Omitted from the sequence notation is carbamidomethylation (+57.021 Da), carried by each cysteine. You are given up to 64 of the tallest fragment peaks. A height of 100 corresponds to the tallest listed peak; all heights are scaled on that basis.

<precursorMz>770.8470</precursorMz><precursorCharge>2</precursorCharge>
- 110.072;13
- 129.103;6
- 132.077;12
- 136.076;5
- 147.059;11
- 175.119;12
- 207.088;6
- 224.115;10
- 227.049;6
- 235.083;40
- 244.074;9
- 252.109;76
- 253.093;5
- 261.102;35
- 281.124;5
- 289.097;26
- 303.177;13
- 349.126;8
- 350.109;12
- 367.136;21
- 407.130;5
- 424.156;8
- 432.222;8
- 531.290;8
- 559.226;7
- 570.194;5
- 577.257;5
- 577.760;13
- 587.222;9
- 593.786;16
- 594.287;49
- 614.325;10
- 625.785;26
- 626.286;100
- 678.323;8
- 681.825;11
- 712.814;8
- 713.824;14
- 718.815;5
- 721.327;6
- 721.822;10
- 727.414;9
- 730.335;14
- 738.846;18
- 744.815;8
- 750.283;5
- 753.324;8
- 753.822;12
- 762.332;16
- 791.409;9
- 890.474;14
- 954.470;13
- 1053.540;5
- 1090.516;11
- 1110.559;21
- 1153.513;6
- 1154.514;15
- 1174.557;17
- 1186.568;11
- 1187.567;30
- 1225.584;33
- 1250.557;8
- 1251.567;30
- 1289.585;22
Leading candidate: NHDGYYLM[Oxidation]VEAGR (99%)
PTMs: oxidation on M8
Formula: C66H97N19O22S
Precursor error: +1.2 ppm
Matched intensity: 49%
Cleavages seen: 11 of 12
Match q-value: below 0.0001
Protein: alkaline phosphatase (Esi_0002_0097, D7FQ12)
Observed mass: 1539.679 Da
Order taken from the database: A11-G12
Peak annotations:
- 110.072;13 <Imm-H>
- 129.103;6 <?>
- 132.077;12 <?>
- 136.076;5 <Imm-Y>
- 147.059;11 <?>
- 175.119;12 <y1>
- 207.088;6 <?>
- 224.115;10 <a2>
- 227.049;6 <?>
- 235.083;40 <b2-NH3>
- 244.074;9 <?>
- 252.109;76 <b2>
- 253.093;5 <?>
- 261.102;35 <?>
- 281.124;5 <?>
- 289.097;26 <?>
- 303.177;13 <y3>
- 349.126;8 <b3-H2O>
- 350.109;12 <b3-NH3>
- 367.136;21 <b3>
- 407.130;5 <b4-NH3>
- 424.156;8 <b4>
- 432.222;8 <y4>
- 531.290;8 <y5>
- 559.226;7 <a5>
- 570.194;5 <b5-NH3>
- 577.257;5 <?>
- 577.760;13 <?>
- 587.222;9 <b5>
- 593.786;16 <?>
- 594.287;49 <?>
- 614.325;10 <y6-CH4SO>
- 625.785;26 <?>
- 626.286;100 <?>
- 678.323;8 <y6>
- 681.825;11 <y12-CH4SO²⁺>
- 712.814;8 <?>
- 713.824;14 <y12²⁺>
- 718.815;5 <?>
- 721.327;6 <?>
- 721.822;10 <?>
- 727.414;9 <y7-CH4SO>
- 730.335;14 <?>
- 738.846;18 <parent-CH4SO²⁺>
- 744.815;8 <?>
- 750.283;5 <b6>
- 753.324;8 <?>
- 753.822;12 <?>
- 762.332;16 <parent-NH3²⁺>
- 791.409;9 <y7>
- 890.474;14 <y8-CH4SO>
- 954.470;13 <y8>
- 1053.540;5 <y9-CH4SO>
- 1090.516;11 <?>
- 1110.559;21 <y10-CH4SO>
- 1153.513;6 <?>
- 1154.514;15 <?>
- 1174.557;17 <y10>
- 1186.568;11 <?>
- 1187.567;30 <?>
- 1225.584;33 <y11-CH4SO>
- 1250.557;8 <?>
- 1251.567;30 <?>
- 1289.585;22 <y11>

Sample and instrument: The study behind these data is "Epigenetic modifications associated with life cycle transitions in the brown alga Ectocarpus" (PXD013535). The sample derives from Ectocarpus siliculosus. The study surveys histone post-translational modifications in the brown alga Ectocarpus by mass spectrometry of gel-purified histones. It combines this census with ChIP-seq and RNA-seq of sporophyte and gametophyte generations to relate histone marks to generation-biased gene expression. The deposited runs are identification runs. Conditions of this sample: strain: Ec32; material: histones from isolated nuclei; extract: acid-extracted histones, SDS-PAGE gel band, protease digest. The digesting enzyme was trypsin. Acquisition: HCD on Q Exactive HF-X.